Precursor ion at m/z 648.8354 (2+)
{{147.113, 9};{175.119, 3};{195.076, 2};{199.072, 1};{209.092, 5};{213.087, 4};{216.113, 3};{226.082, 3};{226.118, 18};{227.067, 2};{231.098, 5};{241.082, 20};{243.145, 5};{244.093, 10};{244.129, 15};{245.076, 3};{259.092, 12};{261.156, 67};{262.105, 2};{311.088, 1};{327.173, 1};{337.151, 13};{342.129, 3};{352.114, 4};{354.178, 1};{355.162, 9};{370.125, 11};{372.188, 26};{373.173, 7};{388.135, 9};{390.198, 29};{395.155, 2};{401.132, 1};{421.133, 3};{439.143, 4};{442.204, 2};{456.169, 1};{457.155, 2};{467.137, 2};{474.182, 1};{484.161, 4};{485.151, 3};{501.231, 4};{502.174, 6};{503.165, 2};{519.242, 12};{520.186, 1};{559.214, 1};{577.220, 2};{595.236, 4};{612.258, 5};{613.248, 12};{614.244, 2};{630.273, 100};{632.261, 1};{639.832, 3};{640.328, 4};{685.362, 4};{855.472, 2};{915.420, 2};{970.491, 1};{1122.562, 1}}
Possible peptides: {"ENKEENKHIR": "90%"}
Mods: none | Intensity explained: 37% | Backbone bonds with an ion: 5 of 9 | Protein match: CASP8-associated protein 2 (CASP8AP2, A0A3Q1M7C3) | Position in protein: 500-509 | Neutral mass: 1295.656 Da | Order not fixed by the main ion series: E1-N2, N6-I9
Fragment matches: {"175.12": "y1", "226.08": "b2-H2O", "227.07": "b2-NH3", "244.09": "b2", "354.18": "b3-H2O", "355.16": "b3-NH3", "372.19": "b3", "501.23": "b4", "612.26": "b5-H2O", "613.25": "b5-NH3", "630.27": "b5", "639.83": "precursor-H2O++", "640.33": "precursor-NH3++", "1122.56": "b9"}

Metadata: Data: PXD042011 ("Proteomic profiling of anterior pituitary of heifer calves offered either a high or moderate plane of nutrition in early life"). The sample material stems from Bos taurus. Sample conditions: material: anterior pituitary; treatment: high plane of nutrition; time: 21 weeks of age. For digestion, trypsin was used. Setup: Q Exactive HF, HCD.